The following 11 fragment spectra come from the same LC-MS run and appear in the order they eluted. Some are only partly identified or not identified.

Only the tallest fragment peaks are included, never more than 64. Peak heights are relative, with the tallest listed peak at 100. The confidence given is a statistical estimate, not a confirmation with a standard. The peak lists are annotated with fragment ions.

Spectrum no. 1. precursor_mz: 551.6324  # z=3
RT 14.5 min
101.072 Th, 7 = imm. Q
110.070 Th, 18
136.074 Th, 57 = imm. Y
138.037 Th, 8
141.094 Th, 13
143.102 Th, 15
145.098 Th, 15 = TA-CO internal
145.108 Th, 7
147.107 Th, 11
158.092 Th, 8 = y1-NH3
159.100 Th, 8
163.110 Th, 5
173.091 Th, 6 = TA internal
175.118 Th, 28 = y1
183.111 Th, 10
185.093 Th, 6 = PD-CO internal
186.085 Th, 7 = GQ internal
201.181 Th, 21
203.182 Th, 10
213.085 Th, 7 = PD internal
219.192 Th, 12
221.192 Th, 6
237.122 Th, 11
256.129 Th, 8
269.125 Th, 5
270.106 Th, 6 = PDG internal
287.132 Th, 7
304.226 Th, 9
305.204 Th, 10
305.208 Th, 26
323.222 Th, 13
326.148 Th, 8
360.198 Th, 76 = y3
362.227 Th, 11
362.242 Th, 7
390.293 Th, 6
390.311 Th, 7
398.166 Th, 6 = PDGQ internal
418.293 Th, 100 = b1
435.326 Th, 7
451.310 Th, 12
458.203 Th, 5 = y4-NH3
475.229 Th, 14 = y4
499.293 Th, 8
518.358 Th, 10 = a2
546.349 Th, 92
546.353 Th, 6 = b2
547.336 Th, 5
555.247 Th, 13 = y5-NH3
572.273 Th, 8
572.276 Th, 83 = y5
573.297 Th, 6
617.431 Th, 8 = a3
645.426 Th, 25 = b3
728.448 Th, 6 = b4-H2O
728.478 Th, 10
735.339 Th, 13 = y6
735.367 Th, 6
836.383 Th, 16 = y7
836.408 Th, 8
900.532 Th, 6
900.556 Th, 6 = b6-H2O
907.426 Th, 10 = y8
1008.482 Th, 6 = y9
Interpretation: (+304.21)-LQVTATYPDGQR (99%)
Residues the ladder does not order: G10-Q11

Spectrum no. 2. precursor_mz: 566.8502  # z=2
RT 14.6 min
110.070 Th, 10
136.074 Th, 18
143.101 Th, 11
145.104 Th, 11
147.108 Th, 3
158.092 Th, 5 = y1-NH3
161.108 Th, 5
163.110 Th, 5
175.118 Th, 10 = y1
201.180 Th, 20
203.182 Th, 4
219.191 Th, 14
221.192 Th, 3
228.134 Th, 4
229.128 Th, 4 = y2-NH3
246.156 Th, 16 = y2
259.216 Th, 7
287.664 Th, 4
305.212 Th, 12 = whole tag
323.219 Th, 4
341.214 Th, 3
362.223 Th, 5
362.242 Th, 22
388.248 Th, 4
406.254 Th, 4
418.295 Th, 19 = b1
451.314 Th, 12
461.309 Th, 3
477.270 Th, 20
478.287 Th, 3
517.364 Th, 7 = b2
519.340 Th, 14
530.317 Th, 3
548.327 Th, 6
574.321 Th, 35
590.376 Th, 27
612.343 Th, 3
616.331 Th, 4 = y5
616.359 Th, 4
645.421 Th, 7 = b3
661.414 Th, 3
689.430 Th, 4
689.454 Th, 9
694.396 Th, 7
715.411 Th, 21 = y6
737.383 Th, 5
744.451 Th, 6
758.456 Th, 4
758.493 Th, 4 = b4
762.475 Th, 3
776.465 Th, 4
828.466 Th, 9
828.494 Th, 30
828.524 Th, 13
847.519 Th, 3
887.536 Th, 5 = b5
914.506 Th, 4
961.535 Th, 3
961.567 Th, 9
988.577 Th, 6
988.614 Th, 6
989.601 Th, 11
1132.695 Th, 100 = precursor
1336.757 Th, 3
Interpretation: (+304.21)-IVQIEAR (98%)
Residues the ladder does not order: none

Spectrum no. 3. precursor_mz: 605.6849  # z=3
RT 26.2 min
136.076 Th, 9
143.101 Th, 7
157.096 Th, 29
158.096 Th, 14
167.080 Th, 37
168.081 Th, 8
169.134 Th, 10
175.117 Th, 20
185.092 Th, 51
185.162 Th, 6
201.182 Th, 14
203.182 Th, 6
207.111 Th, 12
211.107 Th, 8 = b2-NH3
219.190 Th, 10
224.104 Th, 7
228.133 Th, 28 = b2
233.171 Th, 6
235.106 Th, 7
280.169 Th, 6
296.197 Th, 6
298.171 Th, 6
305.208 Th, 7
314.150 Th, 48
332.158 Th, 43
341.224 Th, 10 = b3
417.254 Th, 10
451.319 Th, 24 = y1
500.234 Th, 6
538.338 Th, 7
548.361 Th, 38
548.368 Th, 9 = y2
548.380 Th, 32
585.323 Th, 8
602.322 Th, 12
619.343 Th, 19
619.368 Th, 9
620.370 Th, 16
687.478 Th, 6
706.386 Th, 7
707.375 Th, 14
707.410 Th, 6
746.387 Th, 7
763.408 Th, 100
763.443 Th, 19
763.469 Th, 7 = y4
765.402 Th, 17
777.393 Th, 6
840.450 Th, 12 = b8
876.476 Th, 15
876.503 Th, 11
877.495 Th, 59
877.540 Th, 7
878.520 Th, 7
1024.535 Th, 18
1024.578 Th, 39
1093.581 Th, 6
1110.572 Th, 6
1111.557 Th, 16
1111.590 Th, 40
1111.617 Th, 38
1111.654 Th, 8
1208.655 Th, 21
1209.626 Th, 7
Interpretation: VQIVGDDLLVTNPK(+304.21) (55%)

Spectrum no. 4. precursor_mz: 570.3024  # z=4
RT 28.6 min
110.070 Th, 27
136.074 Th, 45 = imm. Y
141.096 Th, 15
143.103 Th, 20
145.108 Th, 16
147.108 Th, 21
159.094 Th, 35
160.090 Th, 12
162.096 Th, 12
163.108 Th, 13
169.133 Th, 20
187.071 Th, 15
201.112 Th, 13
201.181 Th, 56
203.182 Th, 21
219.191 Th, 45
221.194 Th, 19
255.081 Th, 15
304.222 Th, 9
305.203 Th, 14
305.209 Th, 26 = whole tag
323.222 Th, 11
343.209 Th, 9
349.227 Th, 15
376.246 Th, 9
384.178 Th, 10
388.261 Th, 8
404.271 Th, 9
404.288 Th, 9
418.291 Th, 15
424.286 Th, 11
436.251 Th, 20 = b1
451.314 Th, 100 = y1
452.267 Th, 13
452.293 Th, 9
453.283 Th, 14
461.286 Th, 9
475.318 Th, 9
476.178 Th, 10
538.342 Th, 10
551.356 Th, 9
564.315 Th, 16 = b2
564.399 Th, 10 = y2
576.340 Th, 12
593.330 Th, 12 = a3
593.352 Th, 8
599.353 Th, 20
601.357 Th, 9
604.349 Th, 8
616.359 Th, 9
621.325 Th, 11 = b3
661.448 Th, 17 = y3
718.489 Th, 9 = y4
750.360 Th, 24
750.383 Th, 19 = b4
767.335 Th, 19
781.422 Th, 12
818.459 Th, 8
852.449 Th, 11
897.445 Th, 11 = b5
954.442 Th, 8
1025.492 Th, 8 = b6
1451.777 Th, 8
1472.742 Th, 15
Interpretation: (+304.21)-MQGEFQVTN(+0.98)GYGPLK(+304.21) (85%)
Residues the ladder does not order: V7-Y11

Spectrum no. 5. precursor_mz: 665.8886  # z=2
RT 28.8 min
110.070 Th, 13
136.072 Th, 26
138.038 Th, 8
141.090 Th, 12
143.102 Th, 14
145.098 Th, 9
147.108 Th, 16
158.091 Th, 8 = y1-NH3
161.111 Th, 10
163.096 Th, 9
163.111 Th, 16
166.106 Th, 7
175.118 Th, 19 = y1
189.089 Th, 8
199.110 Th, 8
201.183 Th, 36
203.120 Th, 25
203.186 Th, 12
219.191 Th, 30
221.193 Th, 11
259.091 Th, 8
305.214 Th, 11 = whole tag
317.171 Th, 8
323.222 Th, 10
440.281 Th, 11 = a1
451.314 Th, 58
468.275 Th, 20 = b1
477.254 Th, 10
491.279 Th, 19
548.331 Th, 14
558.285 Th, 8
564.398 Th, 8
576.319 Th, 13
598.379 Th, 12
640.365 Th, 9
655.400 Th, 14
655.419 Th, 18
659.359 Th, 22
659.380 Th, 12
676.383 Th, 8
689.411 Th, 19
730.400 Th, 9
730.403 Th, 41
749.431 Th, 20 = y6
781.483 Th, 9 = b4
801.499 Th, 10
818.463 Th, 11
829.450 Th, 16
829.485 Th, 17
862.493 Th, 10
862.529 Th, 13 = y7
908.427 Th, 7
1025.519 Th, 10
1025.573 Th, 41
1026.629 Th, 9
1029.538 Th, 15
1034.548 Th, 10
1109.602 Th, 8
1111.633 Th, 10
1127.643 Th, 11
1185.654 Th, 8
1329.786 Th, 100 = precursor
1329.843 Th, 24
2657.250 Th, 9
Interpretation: (+304.21)-YLTVQFVR at M+1 (60%)

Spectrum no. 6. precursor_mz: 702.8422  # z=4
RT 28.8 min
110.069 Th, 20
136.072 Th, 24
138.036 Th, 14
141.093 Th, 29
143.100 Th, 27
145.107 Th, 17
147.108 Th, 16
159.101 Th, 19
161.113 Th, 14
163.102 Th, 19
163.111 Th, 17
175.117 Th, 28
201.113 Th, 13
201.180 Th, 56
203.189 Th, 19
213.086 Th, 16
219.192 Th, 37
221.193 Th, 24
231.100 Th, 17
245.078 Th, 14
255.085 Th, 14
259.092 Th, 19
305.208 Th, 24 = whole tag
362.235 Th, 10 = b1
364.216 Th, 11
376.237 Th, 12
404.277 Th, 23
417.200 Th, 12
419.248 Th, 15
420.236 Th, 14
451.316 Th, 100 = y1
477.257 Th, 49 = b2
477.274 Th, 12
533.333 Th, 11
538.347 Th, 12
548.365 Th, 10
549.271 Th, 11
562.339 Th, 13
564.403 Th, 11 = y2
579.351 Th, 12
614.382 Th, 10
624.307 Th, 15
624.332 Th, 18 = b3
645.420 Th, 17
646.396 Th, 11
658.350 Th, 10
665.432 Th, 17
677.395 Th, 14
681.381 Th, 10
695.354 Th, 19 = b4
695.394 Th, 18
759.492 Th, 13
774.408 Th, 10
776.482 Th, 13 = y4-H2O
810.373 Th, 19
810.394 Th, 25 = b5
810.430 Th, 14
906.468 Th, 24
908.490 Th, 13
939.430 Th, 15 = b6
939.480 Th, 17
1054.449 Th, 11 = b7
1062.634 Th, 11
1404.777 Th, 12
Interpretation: (+304.21)-GDFADEN(+0.98)NATTESDIEETLK(+304.21) (70%); or (+304.21)-GDFADENN(+0.98)ATTESDIEETLK(+304.21) (10%); or (+304.21)-GDFADENNATTESDIEETLK(+304.21) at M+1 (5%)

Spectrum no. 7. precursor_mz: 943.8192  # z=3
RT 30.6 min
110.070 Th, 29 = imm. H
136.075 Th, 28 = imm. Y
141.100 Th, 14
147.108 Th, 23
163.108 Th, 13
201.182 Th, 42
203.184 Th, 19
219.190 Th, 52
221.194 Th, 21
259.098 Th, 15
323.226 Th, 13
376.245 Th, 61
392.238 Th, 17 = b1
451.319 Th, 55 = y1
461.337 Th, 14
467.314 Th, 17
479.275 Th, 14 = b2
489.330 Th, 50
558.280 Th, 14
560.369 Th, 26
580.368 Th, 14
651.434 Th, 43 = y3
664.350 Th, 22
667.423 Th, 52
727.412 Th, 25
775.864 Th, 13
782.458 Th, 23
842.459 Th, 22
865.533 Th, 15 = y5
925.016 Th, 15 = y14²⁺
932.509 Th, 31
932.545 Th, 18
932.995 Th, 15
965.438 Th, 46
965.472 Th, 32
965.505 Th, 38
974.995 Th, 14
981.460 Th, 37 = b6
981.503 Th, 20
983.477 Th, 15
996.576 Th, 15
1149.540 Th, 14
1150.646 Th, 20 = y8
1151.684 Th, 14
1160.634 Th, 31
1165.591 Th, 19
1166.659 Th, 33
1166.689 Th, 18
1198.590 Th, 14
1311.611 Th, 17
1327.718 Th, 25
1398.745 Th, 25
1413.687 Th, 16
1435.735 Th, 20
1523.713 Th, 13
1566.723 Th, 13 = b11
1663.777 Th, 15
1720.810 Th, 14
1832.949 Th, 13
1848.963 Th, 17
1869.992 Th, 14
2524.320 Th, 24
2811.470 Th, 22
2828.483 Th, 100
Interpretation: (+304.21)-SSNSWDPSYTHIGIDVN(+0.98)SIK(+304.21) (80%)

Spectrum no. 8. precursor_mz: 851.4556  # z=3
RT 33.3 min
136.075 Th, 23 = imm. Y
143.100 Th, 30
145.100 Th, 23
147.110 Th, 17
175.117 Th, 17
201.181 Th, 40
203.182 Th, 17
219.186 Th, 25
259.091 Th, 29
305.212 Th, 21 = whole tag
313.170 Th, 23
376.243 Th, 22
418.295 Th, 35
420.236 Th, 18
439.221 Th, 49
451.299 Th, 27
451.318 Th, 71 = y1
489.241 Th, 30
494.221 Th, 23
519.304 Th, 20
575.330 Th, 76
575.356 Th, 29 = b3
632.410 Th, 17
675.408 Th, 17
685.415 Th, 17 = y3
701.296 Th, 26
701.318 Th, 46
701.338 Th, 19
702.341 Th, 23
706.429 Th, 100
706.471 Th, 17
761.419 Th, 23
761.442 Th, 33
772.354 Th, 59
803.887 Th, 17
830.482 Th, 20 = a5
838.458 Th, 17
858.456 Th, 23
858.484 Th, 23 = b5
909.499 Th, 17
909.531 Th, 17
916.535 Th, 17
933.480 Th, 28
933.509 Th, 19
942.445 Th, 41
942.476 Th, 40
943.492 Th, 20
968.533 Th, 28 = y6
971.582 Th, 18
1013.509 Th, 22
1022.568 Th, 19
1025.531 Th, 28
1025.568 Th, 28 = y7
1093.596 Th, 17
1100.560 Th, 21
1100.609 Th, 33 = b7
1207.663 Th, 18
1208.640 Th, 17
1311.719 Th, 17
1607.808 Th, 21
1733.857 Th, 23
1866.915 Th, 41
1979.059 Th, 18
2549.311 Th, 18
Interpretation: (+304.21)-GVNPWIEVDGGVGPAN(+0.98)AYK(+304.21) (80%)

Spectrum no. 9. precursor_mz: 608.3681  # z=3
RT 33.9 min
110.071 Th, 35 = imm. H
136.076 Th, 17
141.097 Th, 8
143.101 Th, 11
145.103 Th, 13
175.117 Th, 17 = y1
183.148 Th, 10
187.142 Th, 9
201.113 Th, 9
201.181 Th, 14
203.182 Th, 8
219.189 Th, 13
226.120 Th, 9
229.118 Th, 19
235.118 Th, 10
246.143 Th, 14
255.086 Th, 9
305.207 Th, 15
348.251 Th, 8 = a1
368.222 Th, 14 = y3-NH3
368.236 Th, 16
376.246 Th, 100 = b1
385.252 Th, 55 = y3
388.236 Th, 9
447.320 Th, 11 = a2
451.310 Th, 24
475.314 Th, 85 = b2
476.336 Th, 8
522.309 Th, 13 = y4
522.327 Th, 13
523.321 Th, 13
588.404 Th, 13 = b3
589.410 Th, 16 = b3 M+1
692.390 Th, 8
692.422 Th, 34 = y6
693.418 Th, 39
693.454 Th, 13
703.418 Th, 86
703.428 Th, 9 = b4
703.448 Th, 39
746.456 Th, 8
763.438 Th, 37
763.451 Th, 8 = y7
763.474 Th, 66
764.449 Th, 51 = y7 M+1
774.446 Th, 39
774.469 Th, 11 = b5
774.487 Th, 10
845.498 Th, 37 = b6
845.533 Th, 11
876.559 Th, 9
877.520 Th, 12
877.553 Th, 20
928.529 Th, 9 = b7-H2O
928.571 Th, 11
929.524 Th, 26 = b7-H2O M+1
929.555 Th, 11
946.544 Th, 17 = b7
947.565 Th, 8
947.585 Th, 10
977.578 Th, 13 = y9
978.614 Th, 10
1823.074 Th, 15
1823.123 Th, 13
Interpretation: (+304.21)-AVLDAATIAGLHPLR at M+1 (99%)
Residues the ladder does not order: G10-L11, P13-L14

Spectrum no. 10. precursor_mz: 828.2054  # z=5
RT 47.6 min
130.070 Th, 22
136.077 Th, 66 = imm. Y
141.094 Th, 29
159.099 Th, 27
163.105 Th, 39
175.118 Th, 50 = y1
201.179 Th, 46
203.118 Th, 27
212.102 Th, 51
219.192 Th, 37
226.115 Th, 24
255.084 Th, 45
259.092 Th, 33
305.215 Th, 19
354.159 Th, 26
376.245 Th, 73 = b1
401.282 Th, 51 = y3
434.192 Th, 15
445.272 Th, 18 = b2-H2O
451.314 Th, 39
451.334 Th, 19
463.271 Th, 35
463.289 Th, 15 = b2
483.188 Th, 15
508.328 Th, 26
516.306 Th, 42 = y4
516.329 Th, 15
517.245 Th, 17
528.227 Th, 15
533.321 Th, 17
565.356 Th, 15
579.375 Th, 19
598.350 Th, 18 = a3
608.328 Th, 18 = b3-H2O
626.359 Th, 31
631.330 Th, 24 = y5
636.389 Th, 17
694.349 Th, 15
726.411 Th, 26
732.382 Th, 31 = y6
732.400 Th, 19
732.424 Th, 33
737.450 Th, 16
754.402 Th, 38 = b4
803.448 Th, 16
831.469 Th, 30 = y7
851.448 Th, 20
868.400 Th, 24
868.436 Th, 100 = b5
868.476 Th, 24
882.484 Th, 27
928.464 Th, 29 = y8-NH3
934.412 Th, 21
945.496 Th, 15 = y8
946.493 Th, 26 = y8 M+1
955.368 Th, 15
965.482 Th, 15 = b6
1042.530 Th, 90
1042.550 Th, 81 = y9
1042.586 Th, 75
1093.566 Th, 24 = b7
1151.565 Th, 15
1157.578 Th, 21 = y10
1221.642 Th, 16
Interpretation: (+304.21)-ASYQNPQGAQNENDPTNTTIFVGNLDPNVTDDLLR at M+1 (40%); or (+304.21)-ASYQNPQGAQN(+0.98)ENDPTNTTIFVGNLDPNVTDDLLR (10%); or (+304.21)-ASYQNPQGAQNEN(+0.98)DPTNTTIFVGNLDPNVTDDLLR (10%); or (+304.21)-ASYQNPQGAQNENDPTN(+0.98)TTIFVGNLDPNVTDDLLR (10%)

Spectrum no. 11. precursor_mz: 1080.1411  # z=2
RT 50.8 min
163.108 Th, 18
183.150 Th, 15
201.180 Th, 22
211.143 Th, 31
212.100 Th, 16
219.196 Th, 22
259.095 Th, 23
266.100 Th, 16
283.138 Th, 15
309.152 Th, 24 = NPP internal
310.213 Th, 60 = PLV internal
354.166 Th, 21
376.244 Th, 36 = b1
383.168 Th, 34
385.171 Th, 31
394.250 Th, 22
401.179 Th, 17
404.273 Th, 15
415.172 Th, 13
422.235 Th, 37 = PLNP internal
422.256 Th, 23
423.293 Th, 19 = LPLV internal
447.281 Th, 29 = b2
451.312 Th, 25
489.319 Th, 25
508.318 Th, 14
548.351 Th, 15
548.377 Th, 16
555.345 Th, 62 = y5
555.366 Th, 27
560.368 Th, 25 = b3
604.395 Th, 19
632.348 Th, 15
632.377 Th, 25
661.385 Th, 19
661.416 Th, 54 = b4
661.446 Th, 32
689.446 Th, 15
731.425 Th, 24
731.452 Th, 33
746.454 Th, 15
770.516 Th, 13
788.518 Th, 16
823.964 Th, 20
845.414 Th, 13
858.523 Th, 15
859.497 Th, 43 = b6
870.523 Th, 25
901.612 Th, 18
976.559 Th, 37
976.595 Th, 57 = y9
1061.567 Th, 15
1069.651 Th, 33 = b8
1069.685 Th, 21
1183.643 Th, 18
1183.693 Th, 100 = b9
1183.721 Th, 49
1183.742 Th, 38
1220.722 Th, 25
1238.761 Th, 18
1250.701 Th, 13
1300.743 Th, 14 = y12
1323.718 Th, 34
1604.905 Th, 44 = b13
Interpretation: (+304.21)-AALTPTPLNPPNLPLVLN (65%)

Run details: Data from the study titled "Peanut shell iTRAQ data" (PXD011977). Organism of origin: Arachis hypogaea. Digestion enzyme: trypsin. Note that the instrument was TripleTOF 5600.